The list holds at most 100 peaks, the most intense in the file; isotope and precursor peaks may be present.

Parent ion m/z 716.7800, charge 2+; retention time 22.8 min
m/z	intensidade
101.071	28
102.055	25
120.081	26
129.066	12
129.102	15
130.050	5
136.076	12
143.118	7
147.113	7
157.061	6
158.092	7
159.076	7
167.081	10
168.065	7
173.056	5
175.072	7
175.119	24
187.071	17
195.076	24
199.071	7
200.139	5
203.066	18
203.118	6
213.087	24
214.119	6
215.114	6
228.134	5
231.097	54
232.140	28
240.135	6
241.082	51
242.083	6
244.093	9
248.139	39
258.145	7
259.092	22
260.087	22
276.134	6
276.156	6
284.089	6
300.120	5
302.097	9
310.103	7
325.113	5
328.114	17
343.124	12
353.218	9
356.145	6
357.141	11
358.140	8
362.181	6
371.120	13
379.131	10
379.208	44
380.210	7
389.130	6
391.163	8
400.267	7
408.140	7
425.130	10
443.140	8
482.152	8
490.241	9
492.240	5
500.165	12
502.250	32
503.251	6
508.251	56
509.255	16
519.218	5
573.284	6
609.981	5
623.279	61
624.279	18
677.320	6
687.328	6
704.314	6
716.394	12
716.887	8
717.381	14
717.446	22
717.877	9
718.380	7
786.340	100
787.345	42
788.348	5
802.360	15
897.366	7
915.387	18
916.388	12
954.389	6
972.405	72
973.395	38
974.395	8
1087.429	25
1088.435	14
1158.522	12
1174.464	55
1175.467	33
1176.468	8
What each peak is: 175.12: y_1 +R | 232.14: y_2 +G | 379.21: y_3 +F | 508.25: y_4 +E | 623.28: y_5 +D | 786.34: y_6 +Y | 915.39: y_7 +E | 972.41: y_8 +G | 1087.43: y_9 +D | 1174.46: y_10 +S | 259.09: b_2 +EE | 158.09: y_1-NH3 | 215.11: y_2-NH3 | 362.18: y_3-NH3 | 490.24: y_4-H2O | 897.37: y_7-H2O | 954.39: y_8-H2O | 241.08: b_2-H2O | 328.11: b_3-H2O | 443.14: b_4-H2O | 500.17: b_5-H2O | 102.06: a_1 | 231.10: a_2 | 159.08: internal GE-CO | 173.06: internal DG | 175.07: internal SD-CO | 187.07: internal GE | 203.07: internal SD | 260.09: internal SDG | 284.09: internal DGE-H2O | 302.10: internal DGE | 389.13: internal ESDG | 408.14: internal EYD | 120.08: imm. F | 136.08: imm. Y | 242.08: b_2-H2O isotope | 380.21: y_3 isotope | 509.26: y_4 isotope | 624.28: y_5 isotope | 787.35: y_6 isotope | 788.35: y_6 2nd isotope | 916.39: y_7 isotope | 1088.44: y_9 isotope | 1175.47: y_10 isotope | 1176.47: y_10 2nd isotope
Shortlist: {"EESDGEYDEFGR": "confident"}
Elemental formula: C59H81N15O27 | Share of listed intensity explained: 63% | Backbone bonds with an ion: 10 of 11 | Protein's organism: Homo sapiens | Stretches of unproven order: none

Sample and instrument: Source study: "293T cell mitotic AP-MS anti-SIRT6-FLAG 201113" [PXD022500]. The sample was taken from Homo sapiens. Sample conditions: strain: HEK293T; material: cells; treatment: paclitaxel (mitotic arrest); time: mitosis; medium: DMEM with 10% fetal bovine serum; extract: anti-FLAG immunoprecipitation, in-gel digest. Proteins were proteolysed with trypsin. Data were collected with HCD fragmentation on Q Exactive HF.